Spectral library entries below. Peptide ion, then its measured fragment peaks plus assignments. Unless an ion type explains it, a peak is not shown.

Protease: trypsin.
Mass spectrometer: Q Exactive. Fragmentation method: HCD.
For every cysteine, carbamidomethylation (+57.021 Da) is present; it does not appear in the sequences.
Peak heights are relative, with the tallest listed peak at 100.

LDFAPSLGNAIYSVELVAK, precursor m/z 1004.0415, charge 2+
102.055;9 imm E,
120.081;100 imm F,
185.092;17 int PS,
218.150;17 y2,
219.112;13 int FA,
229.118;32 b2,
243.109;13 int GNA,
317.219;14 y3,
334.139;16 int DFA,
356.192;9 int LGNA,
376.186;71 b3,
403.199;10 int FAPS,
430.300;10 y4,
469.241;10 int PSLGN,
559.346;20 y5,
780.933;27 y15^2,
908.507;24 y8,
1021.590;16 y9,
1092.624;11 y10,
1206.663;12 y11,
1263.697;13 y12,
1264.699;14 y12 iso1,
1560.861;31 y15
Match confidence: 0.99

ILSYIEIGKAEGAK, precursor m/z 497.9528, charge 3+
129.103;13 y1-H2O,
130.086;2 y1-NH3,
136.076;39 imm Y,
147.113;11 y1,
186.124;2 int GK,
199.181;100 a2,
201.124;4 y2-NH3,
215.139;11 int IE-CO,
223.108;68 int SY-CO,
227.176;29 b2,
243.134;18 int IE,
249.160;16 int YI-CO,
251.103;53 int SY,
275.172;18 y3,
277.154;6 int YI,
314.205;2 b3,
346.175;20 int LSY-H2O,
356.217;3 int IEI,
364.187;29 int LSY,
386.205;6 y4-H2O,
387.228;10 y8^2,
404.213;3 y4,
406.199;4 int YIE,
442.745;13 y9-H2O^2,
451.752;9 y9^2,
457.241;3 y5-H2O,
475.250;20 y5,
491.951;3 precursor-H2O^3,
493.230;20 int SYIE,
508.294;43 y10^2,
589.824;22 y11^2,
603.346;8 y6,
624.338;4 y12-H2O^2,
633.341;88 y12^2,
660.368;83 y7,
680.876;11 y13-H2O^2,
689.886;23 y13^2,
755.444;4 y8-H2O,
773.452;69 y8,
884.483;21 y9-H2O,
902.496;92 y9,
1015.580;44 y10
Match confidence: 0.99

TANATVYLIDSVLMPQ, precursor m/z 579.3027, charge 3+
130.050;2 y1-NH3,
136.076;15 imm Y,
145.098;6 a2,
147.077;17 y1,
173.093;5 b2,
186.088;2 int AN,
227.103;7 y2-NH3,
229.119;1 int ID,
244.130;100 y2,
269.125;4 b3-H2O,
284.125;4 int DSV-H2O,
287.136;2 b3,
300.192;2 int SVL,
302.137;7 int DSV,
340.160;2 b4-H2O,
358.174;1 b4,
375.171;8 y3,
415.218;10 int IDSV,
441.210;2 b5-H2O,
540.279;11 b6-H2O,
558.292;6 b6,
703.344;11 b7-H2O,
704.333;7 b7-NH3,
721.354;10 b7,
816.427;6 b8-H2O,
817.419;6 b8-NH3,
834.433;6 b8
Match confidence: 0.99

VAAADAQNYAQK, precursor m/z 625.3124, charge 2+
129.102;4 y1-H2O,
130.086;3 y1-NH3,
143.081;21 int AA,
143.118;52 a2,
147.113;7 y1,
171.113;91 b2,
187.072;4 int AD,
214.119;4 int AAA,
242.150;61 b3,
258.108;21 int AAD,
258.144;19 y2-NH3,
275.171;8 y2,
278.114;5 int NY,
329.146;20 int AAAD,
346.208;25 y3,
509.272;20 y4,
623.316;42 y5,
734.340;16 y6-NH3,
751.372;41 y6,
822.415;63 y7,
920.414;16 y8-NH3,
937.437;100 y8,
1008.482;68 y9,
1079.510;91 y10,
1150.548;21 y11
Match confidence: 0.99